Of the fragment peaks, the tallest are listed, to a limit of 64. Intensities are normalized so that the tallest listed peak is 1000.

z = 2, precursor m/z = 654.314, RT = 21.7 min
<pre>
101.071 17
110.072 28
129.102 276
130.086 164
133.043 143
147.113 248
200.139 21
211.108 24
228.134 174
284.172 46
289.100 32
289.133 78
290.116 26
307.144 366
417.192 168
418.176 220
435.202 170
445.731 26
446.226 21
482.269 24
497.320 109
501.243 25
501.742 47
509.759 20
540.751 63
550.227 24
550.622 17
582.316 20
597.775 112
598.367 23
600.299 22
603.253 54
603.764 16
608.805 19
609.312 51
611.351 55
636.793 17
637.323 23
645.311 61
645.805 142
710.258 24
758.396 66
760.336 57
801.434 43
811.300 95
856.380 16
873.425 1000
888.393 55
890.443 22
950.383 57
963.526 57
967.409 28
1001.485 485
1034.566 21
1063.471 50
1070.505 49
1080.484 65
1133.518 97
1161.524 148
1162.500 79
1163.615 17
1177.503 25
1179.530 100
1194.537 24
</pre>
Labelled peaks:
147.113  y1 +K
307.144  y2 +C(+57.02)
435.202  y3 +Q
550.227  y4 +D
710.258  y5 +C(+57.02)
811.300  y6 +T
967.409  y7 +R
1080.484  y8 +L
540.751  y8^2+
1194.537  y9 +N
597.775  y9^2+
228.134  b2 +IN
497.320  b4 +LR
598.367  b5 +T
758.396  b6 +C(+57.02)
873.425  b7 +D
1001.485  b8 +Q
501.243  b8^2+
1161.524  b9 +C(+57.02)
129.102  y1-18
130.086  y1-17
289.133  y2-18
290.116  y2-17
417.192  y3-18
418.176  y3-17
950.383  y7-17
1063.471  y8-17
1177.503  y9-17
211.108  b2-17
200.139  a2
1133.518  a9
645.311  precursor-18^2+
645.805  precursor-17^2+
101.071  imm(Q)
133.043  imm(C(cam))
Candidates, best first: {"INLRTC(+57.02)DQC(+57.02)K": 0.99}
Molecular formula: C51H90N18O18S2 | Monoisotopic mass: 1306.6122 Da | From protein: Zinc finger protein basonuclin-2 (BNC2, Q6ZN30) | Protein positions: 129-138 | Residues the ladder does not order: none

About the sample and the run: Sample from Homo sapiens. Sample conditions: strain: U2OS; treatment: hydroxyurea; time: 24 h; extract: His10-SUMO-2 conjugate purification (denaturing). enzyme=trypsin. Method used for fragmentation: HCD.